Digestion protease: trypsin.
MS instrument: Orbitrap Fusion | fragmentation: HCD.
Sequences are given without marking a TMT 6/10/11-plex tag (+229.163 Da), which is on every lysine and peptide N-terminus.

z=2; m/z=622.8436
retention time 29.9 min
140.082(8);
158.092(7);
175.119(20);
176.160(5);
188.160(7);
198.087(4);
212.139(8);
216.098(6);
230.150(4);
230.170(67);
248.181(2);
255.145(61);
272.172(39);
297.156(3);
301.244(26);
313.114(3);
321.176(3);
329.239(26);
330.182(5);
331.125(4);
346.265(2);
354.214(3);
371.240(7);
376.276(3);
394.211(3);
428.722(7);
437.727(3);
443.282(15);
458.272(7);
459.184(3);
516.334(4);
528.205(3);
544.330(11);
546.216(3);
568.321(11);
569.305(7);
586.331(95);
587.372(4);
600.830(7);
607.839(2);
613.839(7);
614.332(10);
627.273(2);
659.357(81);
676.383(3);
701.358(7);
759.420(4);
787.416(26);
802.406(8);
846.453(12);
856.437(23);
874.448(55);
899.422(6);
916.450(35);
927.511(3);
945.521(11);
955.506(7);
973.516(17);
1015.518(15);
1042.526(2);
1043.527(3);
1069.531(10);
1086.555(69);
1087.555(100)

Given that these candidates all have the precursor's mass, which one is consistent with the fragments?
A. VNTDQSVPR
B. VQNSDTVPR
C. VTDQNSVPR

A, sequence VNTDQSVPR.

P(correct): 0.99
Peak assignments:
| m/z | ion |
|---|---|
| 586.331 | y5 |
| 659.357 | b4 |
| 230.170 | whole tag |
| 255.145 | y2-NH3 |
| 874.448 | b6 |
| 272.172 | y2 |
| 916.450 | y8 |
| 329.239 | b1 |
| 301.244 | a1 |
| 787.416 | b5 |
| 856.437 | b6-H2O |
| 175.119 | y1 |
| 973.516 | b7 |
| 443.282 | b2 |
| 846.453 | a6 |
| 945.521 | a7 |
| 544.330 | b3 |
| 568.321 | y5-H2O |
| 614.332 | parent-NH3++ |
| 802.406 | y7 |
| 569.305 | y5-NH3 |
| 458.272 | y4 |
| 158.092 | y1-NH3 |
| 701.358 | y6 |
| 613.839 | parent-H2O++ |
| 371.240 | y3 |
| 955.506 | b7-H2O |
| 899.422 | y8-NH3 |
| 216.098 | int(NT) |
| 759.420 | a5 |
| 516.334 | a3 |
| 198.087 | int(NT-H2O) |
| 331.125 | int(NTD) |
| 354.214 | y3-NH3 |
| 459.184 | int(NTDQ) |
| 313.114 | int(NTD-H2O) |